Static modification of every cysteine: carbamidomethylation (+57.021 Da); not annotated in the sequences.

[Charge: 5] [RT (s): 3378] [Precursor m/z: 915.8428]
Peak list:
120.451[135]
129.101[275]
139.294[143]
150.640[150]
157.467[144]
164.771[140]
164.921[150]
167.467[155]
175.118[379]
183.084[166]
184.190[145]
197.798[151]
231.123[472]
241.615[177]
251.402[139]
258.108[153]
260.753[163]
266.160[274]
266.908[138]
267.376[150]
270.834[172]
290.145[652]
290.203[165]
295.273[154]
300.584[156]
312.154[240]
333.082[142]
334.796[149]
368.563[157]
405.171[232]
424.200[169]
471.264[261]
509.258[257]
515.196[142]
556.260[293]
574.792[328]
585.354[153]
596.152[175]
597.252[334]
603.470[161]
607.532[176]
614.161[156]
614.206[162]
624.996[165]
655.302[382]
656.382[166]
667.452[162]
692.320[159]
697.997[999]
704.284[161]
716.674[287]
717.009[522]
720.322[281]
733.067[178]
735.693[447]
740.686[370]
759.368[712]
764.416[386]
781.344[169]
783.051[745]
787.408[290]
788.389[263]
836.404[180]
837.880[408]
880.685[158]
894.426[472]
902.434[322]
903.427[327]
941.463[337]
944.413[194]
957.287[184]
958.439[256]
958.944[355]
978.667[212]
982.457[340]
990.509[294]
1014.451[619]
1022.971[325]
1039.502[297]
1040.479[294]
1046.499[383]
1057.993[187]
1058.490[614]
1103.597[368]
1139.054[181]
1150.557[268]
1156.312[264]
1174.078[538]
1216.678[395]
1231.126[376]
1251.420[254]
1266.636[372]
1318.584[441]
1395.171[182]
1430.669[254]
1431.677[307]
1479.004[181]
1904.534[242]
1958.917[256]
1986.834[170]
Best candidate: KHEAFESDLAAHQDRVEQIAAIAQELNELDYHDAVNVN[Deamidated]DR
Reliability: 95%
Mods: deamidation on N38
Calculated mass: 4574.1698 Da
Explained intensity: 43%
Bond coverage: 20 of 39
From protein: Alpha-actinin-2 (ACTN2, P35609)
Position in protein: 443-482
Taxon: Homo sapiens
Observed mass: 4574.178 Da
Peak annotations: 175.118 = y1 | 290.145 = y2 | 405.171 = y3 | 788.389 = y7 | 903.427 = y8 | 1040.479 = y9 | 1318.584 = y11 | 1431.677 = y12 | 837.880 = y14²⁺ | 894.426 = y15²⁺ | 958.944 = y16²⁺ | 1022.971 = y17²⁺ | 1058.490 = y18²⁺ | 1150.557 = y20²⁺ | 266.160 = b2 | 944.413 = b8 | 982.457 = b17²⁺ | 655.302 = b17³⁺ | 1046.499 = b18²⁺ | 697.997 = b18³⁺ | 735.693 = b19³⁺ | 759.368 = b20³⁺ | 1174.078 = b21²⁺ | 783.051 = b21³⁺ | 1014.451 = y17-NH3²⁺ | 1039.502 = b9-H2O | 556.260 = b10-NH3²⁺ | 781.344 = b14-H2O²⁺ | 258.108 = internal-EQ

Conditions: Sample: Homo sapiens. Recorded for this sample: clinical group: histologically normal; time: fetal; material: heart; extract: basic reversed-phase peptide fractionation; method: basic reversed-phase fractionation, LTQ Orbitrap Elite; fraction: 02. The proteins were cleaved with trypsin. These are HCD spectra.